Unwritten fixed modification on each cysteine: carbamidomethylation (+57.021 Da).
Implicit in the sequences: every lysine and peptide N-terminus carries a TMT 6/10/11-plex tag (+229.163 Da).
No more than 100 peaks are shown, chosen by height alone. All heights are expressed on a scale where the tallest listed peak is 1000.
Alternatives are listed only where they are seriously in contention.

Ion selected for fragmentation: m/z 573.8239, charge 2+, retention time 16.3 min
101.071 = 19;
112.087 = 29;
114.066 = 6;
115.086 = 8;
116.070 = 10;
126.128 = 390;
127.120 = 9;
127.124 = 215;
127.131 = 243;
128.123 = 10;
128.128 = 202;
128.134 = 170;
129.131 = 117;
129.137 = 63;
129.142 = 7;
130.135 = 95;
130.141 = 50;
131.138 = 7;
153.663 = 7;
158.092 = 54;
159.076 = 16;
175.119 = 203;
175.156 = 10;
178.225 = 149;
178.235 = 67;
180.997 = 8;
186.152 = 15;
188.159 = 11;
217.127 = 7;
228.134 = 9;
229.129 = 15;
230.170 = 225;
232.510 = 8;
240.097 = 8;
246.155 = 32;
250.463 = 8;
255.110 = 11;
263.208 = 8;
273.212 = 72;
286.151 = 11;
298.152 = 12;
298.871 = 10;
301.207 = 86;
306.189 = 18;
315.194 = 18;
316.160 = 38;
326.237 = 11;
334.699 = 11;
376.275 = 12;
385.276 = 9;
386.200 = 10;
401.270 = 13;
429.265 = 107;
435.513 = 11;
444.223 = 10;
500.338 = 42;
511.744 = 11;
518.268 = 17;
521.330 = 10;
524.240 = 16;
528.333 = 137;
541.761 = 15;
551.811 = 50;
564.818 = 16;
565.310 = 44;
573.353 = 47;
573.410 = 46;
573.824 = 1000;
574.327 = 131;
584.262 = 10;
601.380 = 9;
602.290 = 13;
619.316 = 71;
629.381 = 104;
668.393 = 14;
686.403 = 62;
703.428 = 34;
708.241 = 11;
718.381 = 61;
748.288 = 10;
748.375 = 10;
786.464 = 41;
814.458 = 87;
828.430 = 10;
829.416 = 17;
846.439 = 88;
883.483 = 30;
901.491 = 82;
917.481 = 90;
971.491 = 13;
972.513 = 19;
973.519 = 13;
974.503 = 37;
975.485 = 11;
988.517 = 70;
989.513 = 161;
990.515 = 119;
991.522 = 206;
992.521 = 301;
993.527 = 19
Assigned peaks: y1 = 175.119; y2 = 246.155; y5 = 518.268; y6 = 619.316; y7 = 718.381; y8 = 846.439; b1 = 301.207; b2 = 429.265; b3 = 528.333; b4 = 629.381; b5 = 686.403; b6 = 814.458; b7 = 901.491; y1-17 = 158.092; y2-17 = 229.129; y3-17 = 316.160; y4-17 = 444.223; y6-17 = 602.290; y8-18 = 828.430; y8-17 = 829.416; b5-18 = 668.393; b7-18 = 883.483; a1 = 273.212; a2 = 401.270; a3 = 500.338; a6 = 786.464; p-18^2 = 564.818; p-17^2 = 565.310; p^2 = 573.824; internal TG = 159.076; internal QV = 228.134; internal QVTG = 386.200; immonium Q = 101.071; immonium R-17 = 112.087; whole tag = 230.170; tag reporter = 126.128; tag reporter = 127.120; tag reporter = 127.124; tag reporter = 127.131; tag reporter = 128.123; tag reporter = 128.128; tag reporter = 128.134; tag reporter = 129.131; tag reporter = 129.137; tag reporter = 129.142; tag reporter = 130.135; tag reporter = 130.141; tag reporter = 131.138; p^2 iso1 = 574.327
Putative IDs:
#1 AQVTGQSAR | confident, 99%
PTMs: only the fixed ones; Molecular formula: C44[13C]4H84N15[15N]O16; Monoisotopic mass: 1145.6356 Da; Precursor error: -2.0 ppm; Intensity explained: 72%; Cleavages seen: 8 of 8; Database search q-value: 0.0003; Organism: Rattus norvegicus; Neutral mass: 1145.633 Da

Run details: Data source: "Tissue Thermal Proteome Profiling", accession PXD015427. This sample is of Rattus norvegicus origin. Proteolytic enzyme: trypsin. Fragment spectra were generated by HCD and measured on Q Exactive.